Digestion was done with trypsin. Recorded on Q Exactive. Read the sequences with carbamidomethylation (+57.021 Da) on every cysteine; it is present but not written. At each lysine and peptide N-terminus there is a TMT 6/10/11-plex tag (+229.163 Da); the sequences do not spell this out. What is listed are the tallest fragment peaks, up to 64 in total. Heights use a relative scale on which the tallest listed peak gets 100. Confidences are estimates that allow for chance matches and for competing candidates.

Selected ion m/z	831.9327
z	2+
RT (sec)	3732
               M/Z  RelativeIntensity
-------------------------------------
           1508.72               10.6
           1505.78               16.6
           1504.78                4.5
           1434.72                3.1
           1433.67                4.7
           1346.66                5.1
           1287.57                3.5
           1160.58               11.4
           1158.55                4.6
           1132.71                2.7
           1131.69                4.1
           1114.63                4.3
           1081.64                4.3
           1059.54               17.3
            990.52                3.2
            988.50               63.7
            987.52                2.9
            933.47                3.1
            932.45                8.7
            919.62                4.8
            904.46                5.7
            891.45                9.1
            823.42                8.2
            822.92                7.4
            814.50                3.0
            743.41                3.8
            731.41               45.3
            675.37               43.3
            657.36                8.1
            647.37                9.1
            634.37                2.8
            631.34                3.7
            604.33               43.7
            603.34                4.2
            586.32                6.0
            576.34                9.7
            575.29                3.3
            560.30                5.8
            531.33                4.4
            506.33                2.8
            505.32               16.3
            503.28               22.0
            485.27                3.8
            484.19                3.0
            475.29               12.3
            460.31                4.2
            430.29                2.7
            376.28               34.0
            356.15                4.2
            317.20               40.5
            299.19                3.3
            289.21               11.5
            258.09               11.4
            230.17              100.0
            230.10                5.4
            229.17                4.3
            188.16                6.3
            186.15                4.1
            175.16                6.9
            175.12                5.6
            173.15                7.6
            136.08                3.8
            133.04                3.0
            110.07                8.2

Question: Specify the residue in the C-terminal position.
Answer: It is lysine (K).

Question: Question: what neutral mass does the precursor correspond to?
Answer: The expression (m/z − 1.00728) × 2 evaluates to 1661.851 Da.

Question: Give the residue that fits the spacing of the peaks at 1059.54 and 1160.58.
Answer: The residue mass of threonine (T) is 101.05, which matches the gap of 101.04.

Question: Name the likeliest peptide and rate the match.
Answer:
- SWTAPCPEEK (confident, 99%)

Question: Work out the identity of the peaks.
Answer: 376.28 -> y1 +K, 505.32 -> y2 +E, 731.41 -> y4 +PE, 891.45 -> y5 +C, 988.50 -> y6 +P, 1059.54 -> y7 +A, 1160.58 -> y8 +T, 1346.66 -> y9 +W, 317.20 -> b1 +S, 503.28 -> b2 +W, 604.33 -> b3 +T, 675.37 -> b4 +A, 932.45 -> b6 +PC, 1158.55 -> b8 +PE, 485.27 -> b2-H2O, 586.32 -> b3-H2O, 657.36 -> b4-H2O, 289.21 -> a1, 475.29 -> a2, 576.34 -> a3, 647.37 -> a4, 904.46 -> a6, 823.42 -> precursor-NH3(2+), 230.10 -> int. PC-CO, 258.09 -> int. PC, 356.15 -> int. PEE, 133.04 -> C(cam) immonium, 230.17 -> intact tag

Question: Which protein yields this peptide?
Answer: Phosphatidylinositol-glycan-specific phospholipase D (GPLD1, A0A8P0PCS1), residues 779 to 788.

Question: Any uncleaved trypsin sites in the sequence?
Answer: No, none.

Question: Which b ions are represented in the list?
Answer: b1, b2, b3, b4, b6 and b8.